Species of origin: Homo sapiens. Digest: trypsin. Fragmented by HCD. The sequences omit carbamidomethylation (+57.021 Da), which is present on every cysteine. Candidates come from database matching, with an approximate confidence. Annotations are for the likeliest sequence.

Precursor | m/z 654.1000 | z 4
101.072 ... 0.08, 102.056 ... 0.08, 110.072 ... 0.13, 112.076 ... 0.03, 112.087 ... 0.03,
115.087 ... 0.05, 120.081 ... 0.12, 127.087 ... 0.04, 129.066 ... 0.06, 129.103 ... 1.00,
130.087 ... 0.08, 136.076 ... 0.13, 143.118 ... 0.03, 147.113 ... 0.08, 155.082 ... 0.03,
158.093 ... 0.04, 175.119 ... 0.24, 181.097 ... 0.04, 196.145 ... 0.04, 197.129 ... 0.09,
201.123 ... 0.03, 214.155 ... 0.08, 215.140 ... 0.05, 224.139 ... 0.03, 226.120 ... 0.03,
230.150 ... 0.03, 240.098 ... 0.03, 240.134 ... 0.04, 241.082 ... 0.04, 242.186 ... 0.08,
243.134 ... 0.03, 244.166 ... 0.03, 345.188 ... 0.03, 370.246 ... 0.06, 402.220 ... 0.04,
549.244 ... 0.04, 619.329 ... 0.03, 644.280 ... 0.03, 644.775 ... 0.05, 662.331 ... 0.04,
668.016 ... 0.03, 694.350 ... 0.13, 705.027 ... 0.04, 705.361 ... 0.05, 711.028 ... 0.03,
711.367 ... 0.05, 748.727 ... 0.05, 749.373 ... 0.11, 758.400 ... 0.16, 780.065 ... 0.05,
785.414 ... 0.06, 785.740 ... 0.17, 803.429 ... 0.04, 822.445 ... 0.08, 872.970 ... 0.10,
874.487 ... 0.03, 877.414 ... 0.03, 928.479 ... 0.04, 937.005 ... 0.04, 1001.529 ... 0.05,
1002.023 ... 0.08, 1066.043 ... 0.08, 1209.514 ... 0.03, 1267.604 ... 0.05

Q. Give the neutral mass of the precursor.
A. Take the m/z, subtract 1.00728, multiply what remains by 4, and you get 2612.371 Da.

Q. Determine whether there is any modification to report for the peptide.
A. No.

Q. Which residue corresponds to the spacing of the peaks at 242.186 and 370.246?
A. The gap equals 128.060 and corresponds to glutamine (Q), which has a residue mass of 128.059.

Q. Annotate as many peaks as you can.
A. 175.119 y1; 345.188 y5++; 694.350 y11++; 758.400 y12++; 822.445 y13++; 872.970 y14++; 937.005 y15++; 1001.529 y16++; 668.016 y16+++; 1066.043 y17++; 711.028 y17+++; 748.727 y18+++; 242.186 b2; 370.246 b3; 158.093 y1-NH3; 928.479 y15-NH3++; 101.072 immonium Q; 102.056 immonium E; 112.087 immonium R-NH3; 711.367 y17+++ 13C; 1002.023 y16++ 13C

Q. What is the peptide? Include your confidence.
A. LKQIEEQTKKAQQELEEQTRR
Conf.: very strong

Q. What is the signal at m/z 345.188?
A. m/z 345.188 is due to y5++, that is, the last 5 residues (EQTRR), charge 2+.

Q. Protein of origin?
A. Moesin (MSN, P26038), residues 351 to 371.